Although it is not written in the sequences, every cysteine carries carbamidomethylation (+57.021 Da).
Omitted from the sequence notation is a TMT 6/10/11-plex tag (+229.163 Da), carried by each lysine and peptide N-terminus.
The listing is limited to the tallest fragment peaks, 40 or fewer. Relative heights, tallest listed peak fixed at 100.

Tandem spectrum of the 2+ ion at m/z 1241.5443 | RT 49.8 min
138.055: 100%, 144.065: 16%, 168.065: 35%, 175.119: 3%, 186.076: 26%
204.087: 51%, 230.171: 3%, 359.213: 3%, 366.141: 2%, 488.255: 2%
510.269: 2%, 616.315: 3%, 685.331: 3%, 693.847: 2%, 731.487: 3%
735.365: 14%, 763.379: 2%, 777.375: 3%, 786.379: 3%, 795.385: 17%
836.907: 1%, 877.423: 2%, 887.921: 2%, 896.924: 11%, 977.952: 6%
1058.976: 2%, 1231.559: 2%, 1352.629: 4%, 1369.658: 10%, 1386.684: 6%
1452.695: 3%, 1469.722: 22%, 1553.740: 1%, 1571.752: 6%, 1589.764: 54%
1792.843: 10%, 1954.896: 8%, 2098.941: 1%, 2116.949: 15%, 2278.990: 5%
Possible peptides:
  EEQFN[Glycan:HexNAc3Hex3]STFR (probable, 90%)
Formula: C100[13C]4H161N18[15N]O50 | Share of listed intensity explained: 83% | Backbone bonds with an ion: 6 of 8 | Protein match: Immunoglobulin heavy constant gamma 2 (IGHG2, P01859) | Species: Homo sapiens | Residues whose order the peaks leave open: S6-F8
Fragment ions: 138.06 -> HexNAc fragment oxonium, 144.07 -> HexNAc fragment oxonium, 168.07 -> HexNAc-2H2O oxonium, 175.12 -> y1+, 186.08 -> HexNAc-H2O oxonium, 204.09 -> HexNAc oxonium, 230.17 -> cleaved tag, 359.21 -> b1+, 366.14 -> HexHexNAc oxonium, 488.26 -> b2+, 510.27 -> y4+, 616.32 -> b3+, 693.85 -> Y0++, 763.38 -> b4+, 795.39 -> Y1++, 877.42 -> b5+, 896.92 -> Y2++, 977.95 -> Y3++, 1058.98 -> Y4++, 1386.68 -> Y0+, 1589.76 -> Y1+, 1792.84 -> Y2+, 1954.90 -> Y3+, 2116.95 -> Y4+, 2278.99 -> Y5+

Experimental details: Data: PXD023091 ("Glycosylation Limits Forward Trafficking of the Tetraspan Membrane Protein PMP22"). Material from Homo sapiens was analysed. HEK293 cells transfected with myc-PMP22 variants; anti-myc co-IP from CHAPS lysates, chloroform/methanol precipitation, trypsin digestion, TMT 6-plex labelling; MudPIT LC-MS/MS on Q Exactive HF or Exploris 480, DDA HCD. Recorded for this sample: strain: HEK293; material: cell lysate; treatment: anti-myc co-immunoprecipitation (PMP22 bait); extract: anti-myc immunoprecipitate; method: TMT 6-plex, MudPIT LC-MS/MS. Proteins were cut into peptides with trypsin. Fragmentation mode: HCD.